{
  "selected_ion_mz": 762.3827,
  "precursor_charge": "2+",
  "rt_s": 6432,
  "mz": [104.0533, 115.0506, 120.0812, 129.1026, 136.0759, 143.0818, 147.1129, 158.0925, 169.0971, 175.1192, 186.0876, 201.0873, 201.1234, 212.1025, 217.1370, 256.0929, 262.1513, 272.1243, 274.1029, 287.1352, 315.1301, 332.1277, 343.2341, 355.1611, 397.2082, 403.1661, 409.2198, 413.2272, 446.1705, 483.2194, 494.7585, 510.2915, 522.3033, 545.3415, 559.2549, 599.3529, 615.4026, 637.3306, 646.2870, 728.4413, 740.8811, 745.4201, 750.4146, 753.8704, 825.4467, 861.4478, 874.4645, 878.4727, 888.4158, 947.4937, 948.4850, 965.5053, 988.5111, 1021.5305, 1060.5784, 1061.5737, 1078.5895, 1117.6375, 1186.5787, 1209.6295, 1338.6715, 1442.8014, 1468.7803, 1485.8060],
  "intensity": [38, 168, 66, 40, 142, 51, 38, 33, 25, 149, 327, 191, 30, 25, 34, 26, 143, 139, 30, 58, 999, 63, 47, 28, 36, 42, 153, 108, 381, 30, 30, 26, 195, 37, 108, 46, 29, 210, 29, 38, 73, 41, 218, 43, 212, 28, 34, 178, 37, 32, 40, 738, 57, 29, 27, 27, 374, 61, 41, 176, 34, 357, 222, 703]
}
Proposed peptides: {"[Carbamyl]-AAEMLSQLDLFSR": "firm"}
Modified residues: carbamylation on the N-terminus
Molecular formula: C65H106N18O22S
Calculated mass: 1522.7450 Da
Intensity explained: 64%
Cleavages seen: 12 of 12
Protein match: Immunoglobulin-binding protein 1 (IGBP1, P78318)
Location: 52-64
Neutral mass: 1522.751 Da
Order taken from the database: none
Peak assignments: Imm-M at 104.05, b1 at 115.05, Imm-F at 120.08, a2 at 158.09, y1 at 175.12, b2 at 186.09, internal-AE at 201.09, internal-LS at 201.12, y2 at 262.15, a3 at 287.14, b3 at 315.13, internal-AEM at 332.13, y3 at 409.22, b4 at 446.17, y4 at 522.30, b5 at 559.25, y5 at 637.33, b6 at 646.29, y6 at 750.41, prec-NH3++ at 753.87, y7-NH3 at 861.45, y7 at 878.47, y8-H2O at 947.49, y8-NH3 at 948.49, y8 at 965.51, y9-H2O at 1060.58, y9-H2O 13C at 1061.57, y9 at 1078.59, y10 at 1209.63, y11 at 1338.67

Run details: organism=Homo sapiens. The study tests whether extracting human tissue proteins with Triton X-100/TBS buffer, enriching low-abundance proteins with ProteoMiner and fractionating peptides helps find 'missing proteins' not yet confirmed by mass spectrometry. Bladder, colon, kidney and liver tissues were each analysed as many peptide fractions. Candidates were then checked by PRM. Recorded for this sample: material: bladder tissue; method: LC-MS/MS, Q Exactive HF. Enzymatic digestion was performed using trypsin. Ions fragmented via HCD.